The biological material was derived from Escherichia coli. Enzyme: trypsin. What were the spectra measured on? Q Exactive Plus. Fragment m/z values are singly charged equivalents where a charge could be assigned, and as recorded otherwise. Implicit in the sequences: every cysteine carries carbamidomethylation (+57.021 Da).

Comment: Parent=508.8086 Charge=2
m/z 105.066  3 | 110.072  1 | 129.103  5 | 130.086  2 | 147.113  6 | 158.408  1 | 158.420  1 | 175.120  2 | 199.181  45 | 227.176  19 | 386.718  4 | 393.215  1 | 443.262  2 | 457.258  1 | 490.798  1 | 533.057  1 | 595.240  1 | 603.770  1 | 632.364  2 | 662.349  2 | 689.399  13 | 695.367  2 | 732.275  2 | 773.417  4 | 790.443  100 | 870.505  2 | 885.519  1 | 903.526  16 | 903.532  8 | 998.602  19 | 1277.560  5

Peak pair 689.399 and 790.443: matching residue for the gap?
The separation is 101.044, consistent with threonine (T) at residue mass 101.048.

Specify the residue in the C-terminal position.
Residue: lysine (K).

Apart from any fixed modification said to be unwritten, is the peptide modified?
Modifications to report: none.

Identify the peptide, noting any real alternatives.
{"LLTGTRVEK": 0.99}

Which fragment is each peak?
{"y1-H2O": 129.103, "y1-NH3": 130.086, "y1": 147.113, "a2": 199.181, "b2": 227.176, "y7-H2O++": 386.718, "y8-H2O++": 443.262, "y6": 689.399, "y7-NH3": 773.417, "y7": 790.443, "b8": 870.505, "y8-H2O": 885.519, "y8": 903.526}